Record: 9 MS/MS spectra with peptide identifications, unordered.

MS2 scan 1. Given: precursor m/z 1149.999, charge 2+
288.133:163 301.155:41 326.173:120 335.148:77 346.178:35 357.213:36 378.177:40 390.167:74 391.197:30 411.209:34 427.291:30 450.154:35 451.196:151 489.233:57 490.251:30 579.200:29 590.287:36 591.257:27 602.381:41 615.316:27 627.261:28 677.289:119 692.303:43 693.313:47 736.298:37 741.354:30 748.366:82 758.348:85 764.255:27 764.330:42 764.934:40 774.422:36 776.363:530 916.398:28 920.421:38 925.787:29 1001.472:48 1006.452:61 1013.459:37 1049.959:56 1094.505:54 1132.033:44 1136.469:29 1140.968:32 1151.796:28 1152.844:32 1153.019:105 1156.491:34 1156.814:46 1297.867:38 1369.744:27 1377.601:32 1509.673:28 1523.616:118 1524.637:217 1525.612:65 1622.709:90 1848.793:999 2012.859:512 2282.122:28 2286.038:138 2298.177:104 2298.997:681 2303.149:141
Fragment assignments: {"335.15": "y(2)", "692.30": "y(5)", "920.42": "y(7)", "1523.62": "y(12)", "1622.71": "y(13)", "1848.79": "y(15)", "288.13": "b(2)", "451.20": "b(3)", "677.29": "b(5)", "776.36": "b(6)", "916.40": "y(15)-NH3 2+", "758.35": "b(6)-H2O", "748.37": "a(6)", "1140.97": "p-H2O 2+", "326.17": "internal PEV", "390.17": "internal YPE", "489.23": "internal YPEV"}
Proposed peptide: TWYPEVPSC[Carbamidomethyl]QMEVLEDC[Carbamidomethyl]R (confidence 90%)
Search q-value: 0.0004 | From protein: Zona pellucida sperm-binding protein 3 receptor (Zp3r, Q60736) | Observed mass: 2297.983 Da | Residues the ladder does not order: T1-W2, P4-E5, P7-M11, E12-V13, L14-D16, C17-R18

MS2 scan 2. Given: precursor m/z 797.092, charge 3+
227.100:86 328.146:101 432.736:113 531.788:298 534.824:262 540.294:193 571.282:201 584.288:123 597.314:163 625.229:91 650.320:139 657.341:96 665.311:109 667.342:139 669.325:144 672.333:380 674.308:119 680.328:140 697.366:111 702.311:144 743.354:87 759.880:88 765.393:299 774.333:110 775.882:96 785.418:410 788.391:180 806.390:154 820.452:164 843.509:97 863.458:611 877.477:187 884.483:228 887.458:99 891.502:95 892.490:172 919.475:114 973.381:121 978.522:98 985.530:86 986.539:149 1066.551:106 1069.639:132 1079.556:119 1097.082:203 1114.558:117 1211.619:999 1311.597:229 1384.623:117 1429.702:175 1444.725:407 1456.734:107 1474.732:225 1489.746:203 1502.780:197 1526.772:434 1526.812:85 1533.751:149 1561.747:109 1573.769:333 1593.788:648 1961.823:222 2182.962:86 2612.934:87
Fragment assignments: {"571.28": "y(5)", "672.33": "y(6)", "785.42": "y(7)", "884.48": "y(8)", "985.53": "y(9)", "1114.56": "y(10)", "1211.62": "y(11)", "1526.81": "y(14)", "1097.08": "y(21) 2+", "863.46": "b(9)", "597.31": "y(11)-H2O 2+"}
Proposed peptide: VPPGGLENVLTTPETVLTGHTEK (confidence 90%)
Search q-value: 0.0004 | From protein: Coronin-7 (Coro7, Q9D2V7) | Observed mass: 2388.254 Da | Residues the ladder does not order: V1-P2, P3-V9, L10-T12, G19-K23

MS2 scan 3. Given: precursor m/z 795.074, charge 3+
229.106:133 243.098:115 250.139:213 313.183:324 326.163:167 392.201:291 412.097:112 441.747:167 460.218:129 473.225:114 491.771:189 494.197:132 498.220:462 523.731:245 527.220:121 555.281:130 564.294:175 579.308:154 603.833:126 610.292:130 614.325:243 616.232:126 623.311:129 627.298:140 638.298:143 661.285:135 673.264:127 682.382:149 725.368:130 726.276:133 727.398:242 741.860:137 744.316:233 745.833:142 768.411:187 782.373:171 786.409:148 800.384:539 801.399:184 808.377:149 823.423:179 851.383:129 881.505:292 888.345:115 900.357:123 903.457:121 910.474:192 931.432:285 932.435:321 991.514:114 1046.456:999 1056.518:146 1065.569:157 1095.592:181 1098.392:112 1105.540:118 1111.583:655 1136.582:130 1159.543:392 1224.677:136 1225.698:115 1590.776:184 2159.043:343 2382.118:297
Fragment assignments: {"614.33": "y(5)", "800.38": "y(7)", "931.43": "y(8)", "1046.46": "y(9)", "523.73": "y(9) 2+", "1159.54": "y(10)", "768.41": "b(6)", "881.51": "b(7)", "491.77": "b(8) 2+", "1111.58": "b(9)", "1224.68": "b(10)", "725.37": "y(6)-H2O", "782.37": "y(7)-H2O", "603.83": "b(10)-H2O 2+", "932.44": "y(8) 13C"}
Proposed peptide: IIC[Carbamidomethyl]RPQITELLDMGETTHQK (confidence 90%)
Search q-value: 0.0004 | From protein: Hydrocephalus-inducing protein (Hydin, Q80W93) | Observed mass: 2382.200 Da | Residues the ladder does not order: I1-Q6, G14-E15, T16-K20

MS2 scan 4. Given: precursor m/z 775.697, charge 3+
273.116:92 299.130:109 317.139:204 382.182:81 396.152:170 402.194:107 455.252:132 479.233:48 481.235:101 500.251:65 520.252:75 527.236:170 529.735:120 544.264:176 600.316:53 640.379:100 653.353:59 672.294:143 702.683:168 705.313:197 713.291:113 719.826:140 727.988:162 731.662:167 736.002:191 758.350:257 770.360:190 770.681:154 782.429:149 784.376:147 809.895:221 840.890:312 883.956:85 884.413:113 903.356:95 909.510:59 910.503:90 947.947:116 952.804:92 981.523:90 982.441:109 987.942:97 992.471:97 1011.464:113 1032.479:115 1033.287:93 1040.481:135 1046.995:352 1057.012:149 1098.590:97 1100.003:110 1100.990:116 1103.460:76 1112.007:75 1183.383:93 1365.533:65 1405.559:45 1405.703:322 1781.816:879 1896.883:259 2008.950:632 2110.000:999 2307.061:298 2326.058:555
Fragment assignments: {"909.51": "y(7)", "455.25": "y(7) 2+", "1405.70": "y(11)", "840.89": "y(13) 2+", "1781.82": "y(14)", "947.95": "y(15) 2+", "2008.95": "y(16)", "2110.00": "y(17)", "317.14": "b(3)", "544.26": "b(5)", "1047.00": "y(17)-NH3 2+", "299.13": "b(3)-H2O", "527.24": "b(5)-NH3", "903.36": "b(8)-NH3", "382.18": "internal PFH"}
Proposed peptide: SQTNLTDC[Carbamidomethyl]PFHDQPHLMRK (confidence 90%)
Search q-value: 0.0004 | From protein: Cystatin-C (Cst3, P21460) | Observed mass: 2324.069 Da | Residues the ladder does not order: S1-Q2, D7-C8, P9-D12, Q13-K19

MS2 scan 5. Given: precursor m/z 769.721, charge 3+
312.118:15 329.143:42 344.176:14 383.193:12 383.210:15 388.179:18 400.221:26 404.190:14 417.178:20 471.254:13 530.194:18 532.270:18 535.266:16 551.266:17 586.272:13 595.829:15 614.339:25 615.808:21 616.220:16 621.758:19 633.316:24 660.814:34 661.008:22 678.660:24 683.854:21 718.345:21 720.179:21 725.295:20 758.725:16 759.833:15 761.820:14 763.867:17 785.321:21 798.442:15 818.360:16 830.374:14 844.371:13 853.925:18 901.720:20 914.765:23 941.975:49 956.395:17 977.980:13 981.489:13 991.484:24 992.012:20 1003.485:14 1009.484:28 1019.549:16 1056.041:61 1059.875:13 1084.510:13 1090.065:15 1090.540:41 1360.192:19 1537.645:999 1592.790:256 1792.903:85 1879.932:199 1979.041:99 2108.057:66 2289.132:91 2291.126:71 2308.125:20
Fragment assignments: {"683.85": "y(11) 2+", "1592.79": "y(13)", "1792.90": "y(15)", "1879.93": "y(16)", "1979.04": "y(17)", "2108.06": "y(18)", "1090.07": "y(19) 2+", "329.14": "b(3)", "981.49": "y(17)-NH3 2+", "312.12": "b(3)-NH3"}
Proposed peptide: QAEVSSIPEHLTNC[Carbamidomethyl]VRPDVR (confidence 90%)
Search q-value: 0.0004 | From protein: Autotaxin (Enpp2, Q9R1E6) | Observed mass: 2306.141 Da | Residues the ladder does not order: S6-I7, P8-E9, H10-R20

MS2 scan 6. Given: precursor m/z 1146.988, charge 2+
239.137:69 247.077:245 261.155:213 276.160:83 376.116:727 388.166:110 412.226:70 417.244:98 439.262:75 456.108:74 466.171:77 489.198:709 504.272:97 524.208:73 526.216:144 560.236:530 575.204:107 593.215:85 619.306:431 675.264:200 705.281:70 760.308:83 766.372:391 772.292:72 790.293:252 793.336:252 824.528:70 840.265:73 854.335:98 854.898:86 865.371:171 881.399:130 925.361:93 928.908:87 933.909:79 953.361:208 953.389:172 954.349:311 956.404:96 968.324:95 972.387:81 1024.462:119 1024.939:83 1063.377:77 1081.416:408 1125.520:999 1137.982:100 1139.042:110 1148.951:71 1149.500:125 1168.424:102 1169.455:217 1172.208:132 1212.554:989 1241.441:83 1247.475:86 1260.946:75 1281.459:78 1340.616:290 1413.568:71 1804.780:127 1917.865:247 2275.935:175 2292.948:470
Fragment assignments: {"261.16": "y(2)", "417.24": "y(4)", "504.27": "y(5)", "619.31": "y(6)", "766.37": "y(7)", "881.40": "y(8)", "1125.52": "y(10)", "1212.55": "y(11)", "1340.62": "y(12)", "1804.78": "y(16)", "1917.87": "y(17)", "247.08": "b(2)", "376.12": "b(3)", "489.20": "b(4)", "560.24": "b(5)", "675.26": "b(6)", "790.29": "b(7)", "953.36": "b(8)", "1081.42": "b(9)", "772.29": "b(7)-H2O", "1247.48": "b(11)-H2O", "925.36": "a(8)", "1137.98": "p-H2O 2+", "2292.95": "p"}
Proposed peptide: DMELADDYQSPFDFDSGVNK (confidence 99%)
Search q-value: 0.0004 | From protein: Tumor protein D52 (Tpd52, Q62393) | Observed mass: 2291.961 Da | Residues the ladder does not order: D1-M2, P11-F12, G17-V18, N19-K20

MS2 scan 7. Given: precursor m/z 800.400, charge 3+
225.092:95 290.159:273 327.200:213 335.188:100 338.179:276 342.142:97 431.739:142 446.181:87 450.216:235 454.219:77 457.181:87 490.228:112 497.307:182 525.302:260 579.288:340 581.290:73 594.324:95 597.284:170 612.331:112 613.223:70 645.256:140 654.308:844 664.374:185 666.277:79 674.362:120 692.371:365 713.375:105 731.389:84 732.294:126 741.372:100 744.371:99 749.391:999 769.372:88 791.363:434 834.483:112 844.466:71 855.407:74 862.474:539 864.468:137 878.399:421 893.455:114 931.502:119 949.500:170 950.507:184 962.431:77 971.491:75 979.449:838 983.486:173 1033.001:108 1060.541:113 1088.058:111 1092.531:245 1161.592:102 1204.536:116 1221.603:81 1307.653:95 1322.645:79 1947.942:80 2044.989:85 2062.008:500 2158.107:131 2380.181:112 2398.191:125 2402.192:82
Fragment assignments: {"335.19": "y(3)", "450.22": "y(4)", "597.28": "y(5)", "654.31": "y(6)", "791.36": "y(7)", "878.40": "y(8)", "979.45": "y(9)", "490.23": "y(9) 2+", "1092.53": "y(10)", "769.37": "y(14) 2+", "2062.01": "y(20)", "1088.06": "y(21) 2+", "338.18": "b(3)", "579.29": "b(6)", "692.37": "b(7)", "749.39": "b(8)", "862.47": "b(9)", "431.74": "b(9) 2+", "949.50": "b(10)", "1307.65": "b(13)", "1033.00": "b(20) 2+", "962.43": "y(9)-NH3", "1947.94": "y(19)-NH3", "2044.99": "y(20)-NH3", "674.36": "b(7)-H2O", "731.39": "b(8)-H2O", "844.47": "b(9)-H2O", "931.50": "b(10)-H2O", "1060.54": "b(11)-H2O", "1161.59": "b(12)-H2O", "581.29": "b(12)-H2O 2+", "893.46": "b(18)-NH3 2+", "664.37": "a(7)", "834.48": "a(9)", "457.18": "internal HGFD", "525.30": "internal PSGLGL", "950.51": "b(10) 13C"}
Proposed peptide: HSLPSGLGLSETQITSHGFDSTK (confidence 99%)
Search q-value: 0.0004 | From protein: Arfaptin-1 (Arfip1, G5E8V9) | Observed mass: 2398.178 Da | Residues the ladder does not order: H1-S2, P4-G6, E11-Q13, S21-K23

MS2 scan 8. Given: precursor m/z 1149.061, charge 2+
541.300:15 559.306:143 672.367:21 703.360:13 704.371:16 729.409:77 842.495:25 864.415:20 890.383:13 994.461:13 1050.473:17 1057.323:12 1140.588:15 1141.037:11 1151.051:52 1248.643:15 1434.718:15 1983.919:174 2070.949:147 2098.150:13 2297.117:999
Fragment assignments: {"559.31": "y(5)", "729.41": "y(7)", "842.50": "y(8)", "1248.64": "y(11)", "1434.72": "y(12)", "1983.92": "y(16)", "2070.95": "y(17)", "703.36": "b(6)", "541.30": "y(5)-H2O", "2297.12": "p"}
Proposed peptide: ILSPEYC[Carbamidomethyl]WDYQIGLPSDIK (confidence 90%)
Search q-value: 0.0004 | From protein: N-acetyllactosaminide alpha-1,3-galactosyltransferase (Ggta1, P23336) | Observed mass: 2296.107 Da | Residues the ladder does not order: P4-Y6, D9-Q11, G13-L14, P15-K19

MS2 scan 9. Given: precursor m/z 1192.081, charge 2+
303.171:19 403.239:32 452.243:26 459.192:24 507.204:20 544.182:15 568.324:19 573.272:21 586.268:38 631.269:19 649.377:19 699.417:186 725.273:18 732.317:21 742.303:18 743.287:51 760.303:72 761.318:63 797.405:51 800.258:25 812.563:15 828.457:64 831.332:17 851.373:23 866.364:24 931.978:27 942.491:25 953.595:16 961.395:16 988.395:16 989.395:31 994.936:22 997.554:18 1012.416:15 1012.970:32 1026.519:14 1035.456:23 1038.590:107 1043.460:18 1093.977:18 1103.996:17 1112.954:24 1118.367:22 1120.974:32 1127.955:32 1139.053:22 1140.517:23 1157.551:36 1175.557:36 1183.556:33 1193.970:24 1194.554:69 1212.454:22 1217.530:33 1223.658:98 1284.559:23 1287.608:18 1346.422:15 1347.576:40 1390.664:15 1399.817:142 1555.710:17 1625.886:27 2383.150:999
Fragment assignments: {"699.42": "y(6)", "828.46": "y(7)", "1038.59": "y(9)", "1223.66": "y(11)", "631.27": "b(6)", "760.30": "b(7)", "988.40": "b(9)", "1217.53": "b(12)", "1555.71": "b(15)", "931.98": "y(17)-H2O 2+", "742.30": "b(7)-H2O", "743.29": "b(7)-NH3", "732.32": "a(7)", "1183.56": "p-NH3 2+", "2383.15": "p", "586.27": "internal PMATGQ"}
Proposed peptide: AQSESQEPMATGQPLEPSLVQR (confidence 90%)
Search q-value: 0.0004 | From protein: Cilia- and flagella-associated protein 70 (Cfap70, D3YVL2) | Observed mass: 2382.147 Da | Residues the ladder does not order: A1-Q6, P8-M9, A10-T11, P14-L15, P17-R22

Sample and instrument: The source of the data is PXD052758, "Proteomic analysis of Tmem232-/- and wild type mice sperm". Organism(s): Mus musculus. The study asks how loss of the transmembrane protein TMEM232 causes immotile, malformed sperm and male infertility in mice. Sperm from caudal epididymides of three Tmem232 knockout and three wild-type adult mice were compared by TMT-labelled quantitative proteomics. The proteins underwent trypsin digestion. Run on timsTOF Pro. Fragment m/z values are singly charged equivalents where a charge could be assigned, and as recorded otherwise.